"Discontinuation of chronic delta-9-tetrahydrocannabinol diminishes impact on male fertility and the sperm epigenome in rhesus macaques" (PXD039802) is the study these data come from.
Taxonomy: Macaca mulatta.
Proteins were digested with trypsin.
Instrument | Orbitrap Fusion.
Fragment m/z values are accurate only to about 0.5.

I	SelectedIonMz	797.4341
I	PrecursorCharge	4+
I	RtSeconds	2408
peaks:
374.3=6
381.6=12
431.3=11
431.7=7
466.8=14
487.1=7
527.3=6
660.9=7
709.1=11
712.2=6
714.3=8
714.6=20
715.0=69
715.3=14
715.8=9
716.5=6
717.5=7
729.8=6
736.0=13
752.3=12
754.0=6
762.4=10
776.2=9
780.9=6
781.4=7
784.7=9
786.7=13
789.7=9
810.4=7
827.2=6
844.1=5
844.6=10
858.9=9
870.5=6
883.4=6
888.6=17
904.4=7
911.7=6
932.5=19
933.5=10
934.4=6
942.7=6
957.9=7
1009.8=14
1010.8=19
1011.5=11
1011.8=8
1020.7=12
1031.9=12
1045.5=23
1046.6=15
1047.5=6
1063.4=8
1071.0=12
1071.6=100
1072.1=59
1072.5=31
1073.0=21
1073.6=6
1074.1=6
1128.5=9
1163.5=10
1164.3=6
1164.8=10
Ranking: {"(tmtpro)-SQNQVAIPSQDQEHGHK(tmtpro)ENK(tmtpro)": "90%"}
Molecular formula: C117[13C]21H223N35[15N]6O44
Mass error: +2.3 ppm
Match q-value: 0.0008
From protein: Semenogelin-2 (SEMG2, Q95196)
Protein positions: 510-529
Organism: Macaca mulatta
Order not shown by the fragments: S1-Q4, P8-H14, G15-K20
Ion assignments: y13 2+ at 1071.6; y13 3+ at 715.0; b7 at 1045.5; b6 at 932.5; b7 isotope at 1046.6; b4 at 762.4; b6 isotope at 933.5; y15 2+ at 1163.5; y14 2+ at 1128.5; y6 2+ at 660.9